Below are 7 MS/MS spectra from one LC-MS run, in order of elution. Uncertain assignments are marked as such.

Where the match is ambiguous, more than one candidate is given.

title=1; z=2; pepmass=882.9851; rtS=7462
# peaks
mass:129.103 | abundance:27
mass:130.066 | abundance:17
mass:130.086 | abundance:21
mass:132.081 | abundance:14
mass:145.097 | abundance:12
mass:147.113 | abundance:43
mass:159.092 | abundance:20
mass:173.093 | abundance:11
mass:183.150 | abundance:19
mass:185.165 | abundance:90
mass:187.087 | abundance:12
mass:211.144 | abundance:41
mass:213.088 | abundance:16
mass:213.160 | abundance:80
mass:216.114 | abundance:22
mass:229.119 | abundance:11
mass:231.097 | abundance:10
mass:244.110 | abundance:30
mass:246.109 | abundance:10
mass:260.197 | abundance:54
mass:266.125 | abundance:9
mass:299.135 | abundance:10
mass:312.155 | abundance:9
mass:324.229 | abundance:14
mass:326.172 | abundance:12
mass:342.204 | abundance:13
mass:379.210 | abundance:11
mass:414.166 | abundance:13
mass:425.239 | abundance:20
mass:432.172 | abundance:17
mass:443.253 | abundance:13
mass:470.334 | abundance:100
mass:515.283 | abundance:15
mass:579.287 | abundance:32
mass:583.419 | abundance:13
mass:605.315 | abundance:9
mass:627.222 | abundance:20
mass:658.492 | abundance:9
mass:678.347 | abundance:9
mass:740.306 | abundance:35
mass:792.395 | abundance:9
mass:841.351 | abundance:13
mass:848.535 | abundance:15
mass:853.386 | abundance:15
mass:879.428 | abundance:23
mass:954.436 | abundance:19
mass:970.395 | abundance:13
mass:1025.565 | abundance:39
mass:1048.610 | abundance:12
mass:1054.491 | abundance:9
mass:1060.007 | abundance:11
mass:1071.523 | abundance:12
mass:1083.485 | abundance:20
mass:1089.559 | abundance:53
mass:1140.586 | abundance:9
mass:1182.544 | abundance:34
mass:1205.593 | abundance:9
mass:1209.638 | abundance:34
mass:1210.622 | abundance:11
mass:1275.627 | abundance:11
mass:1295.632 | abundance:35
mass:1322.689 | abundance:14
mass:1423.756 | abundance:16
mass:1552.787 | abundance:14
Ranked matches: not identified

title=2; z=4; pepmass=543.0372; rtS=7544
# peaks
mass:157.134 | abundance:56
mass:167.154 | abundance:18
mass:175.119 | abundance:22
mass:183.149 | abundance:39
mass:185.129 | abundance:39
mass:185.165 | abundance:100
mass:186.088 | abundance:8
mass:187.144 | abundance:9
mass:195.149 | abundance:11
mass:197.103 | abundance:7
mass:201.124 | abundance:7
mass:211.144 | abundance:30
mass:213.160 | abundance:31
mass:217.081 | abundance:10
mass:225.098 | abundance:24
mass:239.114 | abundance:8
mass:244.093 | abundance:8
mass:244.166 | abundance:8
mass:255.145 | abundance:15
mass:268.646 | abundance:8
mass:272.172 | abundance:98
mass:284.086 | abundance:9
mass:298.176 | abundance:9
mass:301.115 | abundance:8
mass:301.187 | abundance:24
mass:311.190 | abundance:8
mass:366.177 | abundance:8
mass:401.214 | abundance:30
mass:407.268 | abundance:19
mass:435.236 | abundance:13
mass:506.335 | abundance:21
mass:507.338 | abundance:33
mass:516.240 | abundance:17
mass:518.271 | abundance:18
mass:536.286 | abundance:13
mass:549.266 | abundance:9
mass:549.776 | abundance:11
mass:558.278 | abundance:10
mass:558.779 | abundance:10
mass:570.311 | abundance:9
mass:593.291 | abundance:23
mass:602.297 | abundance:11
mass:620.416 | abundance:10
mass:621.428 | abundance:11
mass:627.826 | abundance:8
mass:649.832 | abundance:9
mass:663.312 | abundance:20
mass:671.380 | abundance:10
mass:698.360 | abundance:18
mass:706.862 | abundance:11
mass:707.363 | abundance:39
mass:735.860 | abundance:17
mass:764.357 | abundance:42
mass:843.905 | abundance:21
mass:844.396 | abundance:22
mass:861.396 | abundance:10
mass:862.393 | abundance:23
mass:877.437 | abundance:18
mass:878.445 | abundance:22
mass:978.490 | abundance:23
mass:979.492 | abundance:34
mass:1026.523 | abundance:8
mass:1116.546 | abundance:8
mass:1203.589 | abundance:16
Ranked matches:
  LAIALSESEDLAHRIEASDK at M+1 (0.90)
Residues whose order the peaks leave open: L1-A2, I3-L5, S6-E7, S8-E9, A12-K20
Marked peaks:
a2+	157.134
b2+	185.129
y7-NH3++	401.214
y15++	843.905
y13++	735.860
y10++	570.311
y11++	627.826
y9+	1026.523

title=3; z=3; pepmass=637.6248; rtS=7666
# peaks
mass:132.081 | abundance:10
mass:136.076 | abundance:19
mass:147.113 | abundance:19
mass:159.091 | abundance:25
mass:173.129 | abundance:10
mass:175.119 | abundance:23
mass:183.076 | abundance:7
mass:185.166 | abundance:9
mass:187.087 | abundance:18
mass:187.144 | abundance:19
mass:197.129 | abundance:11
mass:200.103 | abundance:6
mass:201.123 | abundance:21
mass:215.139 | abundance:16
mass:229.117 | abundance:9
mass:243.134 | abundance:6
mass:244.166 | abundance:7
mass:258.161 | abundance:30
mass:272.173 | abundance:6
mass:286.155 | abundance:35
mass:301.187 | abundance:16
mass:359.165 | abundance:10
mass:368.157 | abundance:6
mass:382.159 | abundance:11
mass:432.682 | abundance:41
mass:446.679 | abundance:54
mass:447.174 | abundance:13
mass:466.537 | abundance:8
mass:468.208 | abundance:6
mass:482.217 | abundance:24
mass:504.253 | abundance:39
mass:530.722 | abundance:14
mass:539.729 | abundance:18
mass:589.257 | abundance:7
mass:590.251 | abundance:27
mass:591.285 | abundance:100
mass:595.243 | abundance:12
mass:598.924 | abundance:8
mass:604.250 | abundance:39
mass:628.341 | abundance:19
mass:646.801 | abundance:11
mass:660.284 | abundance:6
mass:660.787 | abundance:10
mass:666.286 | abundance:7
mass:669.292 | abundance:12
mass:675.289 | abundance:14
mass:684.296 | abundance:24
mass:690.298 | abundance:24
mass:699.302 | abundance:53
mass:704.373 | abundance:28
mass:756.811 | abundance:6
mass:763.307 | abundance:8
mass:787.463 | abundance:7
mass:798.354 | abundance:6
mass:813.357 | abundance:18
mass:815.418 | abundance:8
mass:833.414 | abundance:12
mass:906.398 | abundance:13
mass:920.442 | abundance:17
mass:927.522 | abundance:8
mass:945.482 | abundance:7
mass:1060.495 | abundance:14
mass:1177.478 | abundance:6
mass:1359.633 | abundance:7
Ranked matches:
  VWLDPNEVSEISGANSR + a calcium ion in place of two protons (+37.947 Da) (site open) (0.90)
Marked peaks:
y6+	591.285
y5+	504.253
b2+	286.155
a2+	258.161
y7+	704.373
Imm-W	159.091
y1+	175.119
y15++	813.357
y9+	920.442
y16++	906.398
y8+	833.414
y3-NH3+	359.165
b6+	763.307
y14++	756.811

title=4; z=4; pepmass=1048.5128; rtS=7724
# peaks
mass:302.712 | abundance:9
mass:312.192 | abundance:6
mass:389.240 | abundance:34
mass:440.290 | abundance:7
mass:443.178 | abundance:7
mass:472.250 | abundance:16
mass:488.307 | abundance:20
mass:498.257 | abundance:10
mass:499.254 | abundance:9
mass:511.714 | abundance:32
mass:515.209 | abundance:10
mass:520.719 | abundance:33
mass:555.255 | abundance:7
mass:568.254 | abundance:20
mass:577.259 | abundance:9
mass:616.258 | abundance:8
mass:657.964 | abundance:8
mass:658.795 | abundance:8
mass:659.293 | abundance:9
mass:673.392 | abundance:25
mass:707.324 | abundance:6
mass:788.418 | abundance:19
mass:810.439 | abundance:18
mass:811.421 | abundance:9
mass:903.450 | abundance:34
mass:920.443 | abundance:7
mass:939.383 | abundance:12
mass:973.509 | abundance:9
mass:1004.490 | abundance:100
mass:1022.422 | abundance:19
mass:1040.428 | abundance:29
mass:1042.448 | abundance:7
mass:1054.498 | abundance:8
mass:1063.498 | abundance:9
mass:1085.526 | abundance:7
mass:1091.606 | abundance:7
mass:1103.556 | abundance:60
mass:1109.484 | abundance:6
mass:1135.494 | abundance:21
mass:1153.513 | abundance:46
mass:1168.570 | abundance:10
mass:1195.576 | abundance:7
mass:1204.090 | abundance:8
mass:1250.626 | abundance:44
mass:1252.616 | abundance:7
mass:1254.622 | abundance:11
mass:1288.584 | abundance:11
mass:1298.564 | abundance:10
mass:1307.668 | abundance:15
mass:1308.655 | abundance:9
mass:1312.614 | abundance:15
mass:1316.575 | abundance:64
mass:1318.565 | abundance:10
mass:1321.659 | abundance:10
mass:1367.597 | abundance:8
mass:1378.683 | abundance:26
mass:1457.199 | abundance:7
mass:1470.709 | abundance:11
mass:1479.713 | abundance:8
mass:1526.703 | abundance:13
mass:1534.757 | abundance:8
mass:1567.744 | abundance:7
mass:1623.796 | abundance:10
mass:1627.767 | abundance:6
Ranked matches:
  THPTDESGNTIYPITKPDGTPLATDSTGAFVTDDGQVIEK at M+2 (0.99)
Residues whose order the peaks leave open: T1-N9, K16-T20, P21-L22, D25-S26, G35-Q36, I38-K40
Marked peaks:
y9+	1004.490
b12+	1316.575
y10+	1103.556
b11+	1153.513
y11+	1250.626
y3+	389.240
y8+	903.450
b10++	520.719
b10-H2O++	511.714
b10+	1040.428
y13+	1378.683
y6+	673.392
b11-H2O+	1135.494
y4+	488.307
b11-H2O++	568.254
y7+	788.418
b10-H2O+	1022.422
b14+	1526.703
b9+	939.383
a12+	1288.584
b24++	1254.622
y12+	1321.659
int PLATD	498.257
b22++	1168.570
b12-H2O+	1298.564
b11++	577.259
b12++ isotope	659.293
b20++	1063.498
y14+	1479.713
b20-H2O++	1054.498
b12++	658.795
b23++	1204.090
b30-H2O++	1534.757
int PTDE	443.178
b23-NH3++	1195.576
int PITK	440.290
y10-H2O+	1085.526
b13++	707.324
b15+	1627.767
int PIT	312.192

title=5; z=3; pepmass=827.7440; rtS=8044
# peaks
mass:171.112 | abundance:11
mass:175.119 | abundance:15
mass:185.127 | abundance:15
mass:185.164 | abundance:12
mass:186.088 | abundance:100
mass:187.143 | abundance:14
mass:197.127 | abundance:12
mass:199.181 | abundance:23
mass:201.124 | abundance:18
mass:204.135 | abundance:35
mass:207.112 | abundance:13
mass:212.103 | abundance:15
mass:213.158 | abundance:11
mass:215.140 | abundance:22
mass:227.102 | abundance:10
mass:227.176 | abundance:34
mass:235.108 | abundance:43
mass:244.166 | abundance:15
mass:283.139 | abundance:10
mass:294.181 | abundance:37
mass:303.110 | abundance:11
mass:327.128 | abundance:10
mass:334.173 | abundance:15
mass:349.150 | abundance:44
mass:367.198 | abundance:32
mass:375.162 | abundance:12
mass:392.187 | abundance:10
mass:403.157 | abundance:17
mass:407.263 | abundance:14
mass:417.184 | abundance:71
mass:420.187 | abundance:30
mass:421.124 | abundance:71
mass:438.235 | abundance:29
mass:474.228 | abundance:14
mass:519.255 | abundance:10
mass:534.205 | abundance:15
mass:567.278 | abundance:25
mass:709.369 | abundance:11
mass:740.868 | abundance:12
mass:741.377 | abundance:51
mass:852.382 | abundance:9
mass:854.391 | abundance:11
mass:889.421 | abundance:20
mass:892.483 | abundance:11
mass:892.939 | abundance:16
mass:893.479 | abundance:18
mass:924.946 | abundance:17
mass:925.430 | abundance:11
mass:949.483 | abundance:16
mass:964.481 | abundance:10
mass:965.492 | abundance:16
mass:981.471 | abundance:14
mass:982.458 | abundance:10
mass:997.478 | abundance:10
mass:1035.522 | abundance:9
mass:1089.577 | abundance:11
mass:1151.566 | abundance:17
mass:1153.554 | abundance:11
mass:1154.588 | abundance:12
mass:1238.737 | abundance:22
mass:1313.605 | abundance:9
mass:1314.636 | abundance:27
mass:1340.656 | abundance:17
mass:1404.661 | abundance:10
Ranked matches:
  GQYAVIAAC[+57.0215]AAGGHGVGM[+15.9949]LIEAYGK at M+1 (0.70)
  GQYAVIAAC[+57.0215]AAGGH[+15.9949]GVGMLIEAYGK at M+1 (0.20)
Localization is not certain.
Marked peaks for the first candidate:
b2+	186.088
b3+	349.150
y2+	204.135
y3+	367.198
b4+	420.187
y4+	438.235
y5+	567.278
y18++	889.421
y19++	924.946
b4-NH3+	403.157
y19-CH4SO++	892.939
int YAV	334.173
int AAC[+57.0215]	303.110
b5+	519.255

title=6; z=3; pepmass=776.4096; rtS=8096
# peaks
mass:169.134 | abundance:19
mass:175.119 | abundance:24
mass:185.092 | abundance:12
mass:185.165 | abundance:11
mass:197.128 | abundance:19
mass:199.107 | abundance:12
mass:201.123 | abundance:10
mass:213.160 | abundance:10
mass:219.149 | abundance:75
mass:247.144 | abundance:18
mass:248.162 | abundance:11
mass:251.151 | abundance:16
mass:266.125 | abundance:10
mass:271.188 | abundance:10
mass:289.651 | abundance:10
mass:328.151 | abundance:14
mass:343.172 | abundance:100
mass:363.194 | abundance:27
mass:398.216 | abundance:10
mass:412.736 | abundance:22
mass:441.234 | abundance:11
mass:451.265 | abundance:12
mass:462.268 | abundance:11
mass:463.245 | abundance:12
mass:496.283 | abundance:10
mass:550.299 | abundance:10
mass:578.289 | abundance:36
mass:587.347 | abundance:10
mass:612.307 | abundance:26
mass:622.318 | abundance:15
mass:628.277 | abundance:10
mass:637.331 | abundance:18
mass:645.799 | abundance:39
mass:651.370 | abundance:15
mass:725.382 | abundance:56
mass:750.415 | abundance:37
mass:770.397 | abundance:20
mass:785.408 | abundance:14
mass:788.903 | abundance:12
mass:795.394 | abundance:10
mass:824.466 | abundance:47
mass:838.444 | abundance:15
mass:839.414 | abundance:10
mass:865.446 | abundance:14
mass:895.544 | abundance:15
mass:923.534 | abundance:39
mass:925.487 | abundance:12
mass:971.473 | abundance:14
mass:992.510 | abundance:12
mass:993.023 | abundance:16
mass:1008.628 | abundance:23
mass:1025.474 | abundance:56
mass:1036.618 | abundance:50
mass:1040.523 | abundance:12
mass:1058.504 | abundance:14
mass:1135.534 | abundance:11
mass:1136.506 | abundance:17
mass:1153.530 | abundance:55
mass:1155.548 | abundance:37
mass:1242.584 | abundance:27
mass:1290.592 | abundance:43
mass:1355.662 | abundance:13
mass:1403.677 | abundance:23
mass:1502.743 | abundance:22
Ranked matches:
  RADPTALVVLHQC[+57.0215]DLGEYLR at M+1 (0.99)
Residues whose order the peaks leave open: R1-D3, P4-A6, L7-V8, G16-E17, Y18-L19
Marked peaks:
b3+	343.172
y8+	1025.474
y9+	1153.530
b10+	1036.618
b8+	824.466
y10+	1290.592
y10++	645.799
b9+	923.534
y6+	750.415
b6+	612.307
y1+	175.119
y11+	1403.677
a10+	1008.628
b8++	412.736
y12+	1502.743
precursor-NH3+++	770.397
y5+	637.331
y9-NH3+	1136.506
int LH	251.151
b12++	651.370
y7+	865.446
y3+	451.265
y17++	992.510
int PT	199.107
b14++	788.903
int LV-CO	185.165
b9++	462.268
y9-H2O+	1135.534
int HQ	266.125
b11++	587.347
int LV	213.160

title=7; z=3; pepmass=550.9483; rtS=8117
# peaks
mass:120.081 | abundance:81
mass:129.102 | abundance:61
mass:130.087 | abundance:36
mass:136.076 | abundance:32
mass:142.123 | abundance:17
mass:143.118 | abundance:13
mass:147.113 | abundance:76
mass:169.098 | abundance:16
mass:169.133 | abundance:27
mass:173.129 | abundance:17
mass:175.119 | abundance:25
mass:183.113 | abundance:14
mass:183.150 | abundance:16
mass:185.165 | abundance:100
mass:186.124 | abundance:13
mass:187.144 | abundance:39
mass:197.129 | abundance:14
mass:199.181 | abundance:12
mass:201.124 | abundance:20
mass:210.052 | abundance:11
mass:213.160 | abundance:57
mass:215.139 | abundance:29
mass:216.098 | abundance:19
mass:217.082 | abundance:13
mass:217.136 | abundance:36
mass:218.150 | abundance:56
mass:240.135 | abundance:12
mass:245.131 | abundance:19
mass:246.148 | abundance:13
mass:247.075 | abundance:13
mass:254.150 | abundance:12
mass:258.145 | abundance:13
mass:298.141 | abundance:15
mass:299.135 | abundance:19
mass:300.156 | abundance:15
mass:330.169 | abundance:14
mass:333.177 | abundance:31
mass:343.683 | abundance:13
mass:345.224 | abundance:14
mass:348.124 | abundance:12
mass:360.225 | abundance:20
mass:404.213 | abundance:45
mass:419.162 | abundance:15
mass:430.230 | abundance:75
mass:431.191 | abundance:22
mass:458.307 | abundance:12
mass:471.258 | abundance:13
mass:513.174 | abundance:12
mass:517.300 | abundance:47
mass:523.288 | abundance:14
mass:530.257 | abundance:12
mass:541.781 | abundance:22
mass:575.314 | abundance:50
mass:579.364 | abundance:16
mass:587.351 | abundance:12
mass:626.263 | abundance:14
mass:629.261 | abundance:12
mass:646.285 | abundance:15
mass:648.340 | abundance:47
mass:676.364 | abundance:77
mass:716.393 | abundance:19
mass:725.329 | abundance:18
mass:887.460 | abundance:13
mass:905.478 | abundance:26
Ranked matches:
  ITDMANVGSLMIADAK at M+1 (0.99)
Residues whose order the peaks leave open: I1-T2, M4-N6, G8-L10
Marked peaks:
y1+	147.113
y1-H2O+	129.102
y2+	218.150
y6+	648.340
y5+	517.300
y4+	404.213
a2+	187.144
y1-NH3+	130.087
y3+	333.177
b2+	215.139
y9+	905.478
y2-NH3+	201.124
int IAD	300.156
b6+	646.285
int TDMA	419.162
b3+	330.169
b2-H2O+	197.129
y9-H2O+	887.460
int GSL	258.145
int GSL-H2O	240.135
int TDM	348.124
b6-NH3+	629.261

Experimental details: Organisms in this study: Caenorhabditis elegans and Homo sapiens. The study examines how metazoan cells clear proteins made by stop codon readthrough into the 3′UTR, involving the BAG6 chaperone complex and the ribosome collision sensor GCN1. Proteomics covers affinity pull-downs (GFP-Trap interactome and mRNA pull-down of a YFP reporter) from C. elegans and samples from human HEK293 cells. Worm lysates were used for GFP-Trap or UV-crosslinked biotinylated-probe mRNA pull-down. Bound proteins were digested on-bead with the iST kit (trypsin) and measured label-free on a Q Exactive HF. Digested with trypsin. The instrument in this experiment was Q Exactive HF; ions were fragmented by HCD.